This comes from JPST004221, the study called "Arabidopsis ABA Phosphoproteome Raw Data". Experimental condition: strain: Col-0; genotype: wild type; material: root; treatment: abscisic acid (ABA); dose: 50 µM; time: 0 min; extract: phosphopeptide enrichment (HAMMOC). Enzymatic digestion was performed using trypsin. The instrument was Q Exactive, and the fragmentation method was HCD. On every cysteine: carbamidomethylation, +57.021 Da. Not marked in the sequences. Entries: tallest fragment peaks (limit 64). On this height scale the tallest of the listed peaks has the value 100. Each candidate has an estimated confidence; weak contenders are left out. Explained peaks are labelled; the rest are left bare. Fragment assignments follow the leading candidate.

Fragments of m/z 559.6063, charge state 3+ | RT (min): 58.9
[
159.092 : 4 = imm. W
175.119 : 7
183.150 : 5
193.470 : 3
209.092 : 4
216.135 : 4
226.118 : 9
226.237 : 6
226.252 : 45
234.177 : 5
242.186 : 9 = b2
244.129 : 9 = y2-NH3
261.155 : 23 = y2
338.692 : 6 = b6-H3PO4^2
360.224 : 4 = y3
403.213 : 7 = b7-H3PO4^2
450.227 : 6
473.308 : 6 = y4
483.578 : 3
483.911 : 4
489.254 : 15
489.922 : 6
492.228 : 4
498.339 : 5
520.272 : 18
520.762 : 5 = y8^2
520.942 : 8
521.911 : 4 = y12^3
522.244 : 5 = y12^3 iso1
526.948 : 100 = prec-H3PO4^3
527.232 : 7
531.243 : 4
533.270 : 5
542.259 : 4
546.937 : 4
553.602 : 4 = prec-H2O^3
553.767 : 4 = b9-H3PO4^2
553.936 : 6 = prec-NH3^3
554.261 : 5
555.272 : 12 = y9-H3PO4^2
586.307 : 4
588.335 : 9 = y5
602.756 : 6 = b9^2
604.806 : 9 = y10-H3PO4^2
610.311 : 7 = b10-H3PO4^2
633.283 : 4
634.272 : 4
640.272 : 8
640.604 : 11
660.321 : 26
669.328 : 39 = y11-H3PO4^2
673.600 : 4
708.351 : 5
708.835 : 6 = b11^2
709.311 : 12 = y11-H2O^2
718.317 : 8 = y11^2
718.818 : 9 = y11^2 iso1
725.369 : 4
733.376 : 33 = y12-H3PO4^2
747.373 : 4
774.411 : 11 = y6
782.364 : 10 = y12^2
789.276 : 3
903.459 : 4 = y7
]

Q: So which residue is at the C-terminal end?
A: Lysine, K.

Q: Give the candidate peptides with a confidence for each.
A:
* IKEVS[+79.9663]HEWDLVNK | high